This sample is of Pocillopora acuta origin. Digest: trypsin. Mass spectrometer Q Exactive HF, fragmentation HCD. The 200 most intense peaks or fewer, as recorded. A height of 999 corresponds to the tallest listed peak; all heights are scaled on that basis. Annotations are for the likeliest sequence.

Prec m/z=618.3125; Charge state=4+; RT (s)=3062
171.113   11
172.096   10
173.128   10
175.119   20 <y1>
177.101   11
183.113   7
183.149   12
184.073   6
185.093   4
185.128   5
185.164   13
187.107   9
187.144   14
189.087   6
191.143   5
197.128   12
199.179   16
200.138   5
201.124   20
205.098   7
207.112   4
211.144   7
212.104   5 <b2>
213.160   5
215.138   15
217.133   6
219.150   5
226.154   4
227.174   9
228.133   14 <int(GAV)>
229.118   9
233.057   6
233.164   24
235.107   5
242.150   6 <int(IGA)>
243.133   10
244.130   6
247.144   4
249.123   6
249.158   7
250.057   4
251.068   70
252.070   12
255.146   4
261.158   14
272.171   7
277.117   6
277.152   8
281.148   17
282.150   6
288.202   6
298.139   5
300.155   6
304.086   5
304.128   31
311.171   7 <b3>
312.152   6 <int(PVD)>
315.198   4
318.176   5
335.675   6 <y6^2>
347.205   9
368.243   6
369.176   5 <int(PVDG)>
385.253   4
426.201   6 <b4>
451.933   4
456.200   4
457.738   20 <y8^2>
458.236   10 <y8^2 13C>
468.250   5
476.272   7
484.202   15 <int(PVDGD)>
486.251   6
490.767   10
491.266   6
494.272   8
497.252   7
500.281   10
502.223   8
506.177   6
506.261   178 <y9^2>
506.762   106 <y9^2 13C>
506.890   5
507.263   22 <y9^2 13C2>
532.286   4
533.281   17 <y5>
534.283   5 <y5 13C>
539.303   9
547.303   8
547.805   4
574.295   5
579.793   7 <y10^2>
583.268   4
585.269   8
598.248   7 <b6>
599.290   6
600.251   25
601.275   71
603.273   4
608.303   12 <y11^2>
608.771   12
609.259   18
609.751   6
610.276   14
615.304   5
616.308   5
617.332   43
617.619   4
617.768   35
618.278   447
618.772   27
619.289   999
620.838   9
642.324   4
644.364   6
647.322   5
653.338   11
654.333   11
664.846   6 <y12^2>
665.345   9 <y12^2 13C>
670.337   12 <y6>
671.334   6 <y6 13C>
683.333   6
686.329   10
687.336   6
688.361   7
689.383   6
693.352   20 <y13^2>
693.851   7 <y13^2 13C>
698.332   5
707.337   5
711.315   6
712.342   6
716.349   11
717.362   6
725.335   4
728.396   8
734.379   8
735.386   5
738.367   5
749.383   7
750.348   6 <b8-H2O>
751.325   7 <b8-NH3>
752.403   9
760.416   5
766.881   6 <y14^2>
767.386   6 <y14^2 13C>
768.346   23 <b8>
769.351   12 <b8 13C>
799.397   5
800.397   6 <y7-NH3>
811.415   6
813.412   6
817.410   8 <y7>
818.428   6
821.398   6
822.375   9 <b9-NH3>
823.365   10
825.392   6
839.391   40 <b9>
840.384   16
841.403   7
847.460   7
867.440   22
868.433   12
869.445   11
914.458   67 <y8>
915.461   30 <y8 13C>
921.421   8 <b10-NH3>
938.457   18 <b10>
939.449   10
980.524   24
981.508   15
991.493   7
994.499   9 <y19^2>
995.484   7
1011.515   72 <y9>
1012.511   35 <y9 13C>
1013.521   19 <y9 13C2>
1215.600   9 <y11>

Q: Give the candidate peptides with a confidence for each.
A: NPVDGDIGAVFGLGFPPFHGGPFR
Certainty: 99%

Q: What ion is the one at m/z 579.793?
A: m/z: 579.793 | Ion: y10^2 | Description: the last 10 residues (FPPFHGGPFR), charge 2+

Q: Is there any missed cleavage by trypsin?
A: No missed cleavages.

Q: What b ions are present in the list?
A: b2, b3, b4, b6, b8, b9 and b10.

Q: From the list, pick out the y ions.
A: y1, y5, y6, y7, y8, y9, y10, y11, y12, y13, y14 and y19.